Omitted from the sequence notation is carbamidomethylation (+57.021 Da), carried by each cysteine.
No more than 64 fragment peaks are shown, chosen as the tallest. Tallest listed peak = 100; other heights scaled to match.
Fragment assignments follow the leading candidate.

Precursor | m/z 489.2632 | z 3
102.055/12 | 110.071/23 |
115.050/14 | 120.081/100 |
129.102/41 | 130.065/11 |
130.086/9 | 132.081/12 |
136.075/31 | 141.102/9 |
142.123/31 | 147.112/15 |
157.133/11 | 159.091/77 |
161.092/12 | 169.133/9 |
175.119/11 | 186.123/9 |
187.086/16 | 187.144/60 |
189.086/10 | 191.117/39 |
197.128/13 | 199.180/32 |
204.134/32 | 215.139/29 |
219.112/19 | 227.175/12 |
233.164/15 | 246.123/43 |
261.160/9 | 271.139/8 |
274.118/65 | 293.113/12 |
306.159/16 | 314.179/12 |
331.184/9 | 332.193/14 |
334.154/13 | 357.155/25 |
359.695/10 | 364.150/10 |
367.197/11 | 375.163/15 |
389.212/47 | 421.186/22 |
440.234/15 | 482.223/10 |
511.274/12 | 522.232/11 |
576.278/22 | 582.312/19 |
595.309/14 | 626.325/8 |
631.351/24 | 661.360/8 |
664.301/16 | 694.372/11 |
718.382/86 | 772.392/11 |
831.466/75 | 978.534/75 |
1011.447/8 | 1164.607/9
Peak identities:
147.112	y1 +K
204.134	y2 +G
332.193	y3 +Q
389.212	y4 +G
631.351	y5 +K[+114.0429]
718.382	y6 +S
359.695	y6²⁺
831.466	y7 +L
978.534	y8 +F
1164.607	y9 +W
626.325	y10²⁺ +S
215.139	b2 +IT
129.102	y1-H2O
130.086	y1-NH3
186.123	y2-H2O
314.179	y3-H2O
197.128	b2-H2O
187.144	a2
161.092	internal-TS-CO
189.086	internal-TS
233.164	internal-FL-CO
246.123	internal-SW-CO
261.160	internal-FL
274.118	internal-SW
306.159	internal-WF-CO
334.154	internal-WF
357.155	internal-TSW-H2O
375.163	internal-TSW
421.186	internal-SWF
522.232	internal-TSWF
120.081	imm(F)
159.091	imm(W)
Putative peptide: ITSWFLSK[+114.0429]GQGK
Match confidence: 0.99
PTMs: a diglycine remnant of ubiquitin on K8
Calculated mass: 1464.7725 Da
Precursor error: -3.2 ppm
Protein match: Phosphatidylinositol 3,4,5-trisphosphate 5-phosphatase 1 (Inpp5d, Q9ES52)
Taxon: Mus musculus
Measured neutral mass: 1464.768 Da
Order not fixed by the main ion series: I1-T2

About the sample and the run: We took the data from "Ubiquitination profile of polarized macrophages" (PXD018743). In terms of species, the sample is from Mus musculus. Conditions of this sample: material: macrophages; treatment: lipopolysaccharide; extract: K-ε-GG ubiquitin remnant peptide enrichment. The enzyme used for digestion was trypsin. Precursors were fragmented using HCD; instrument: Q Exactive.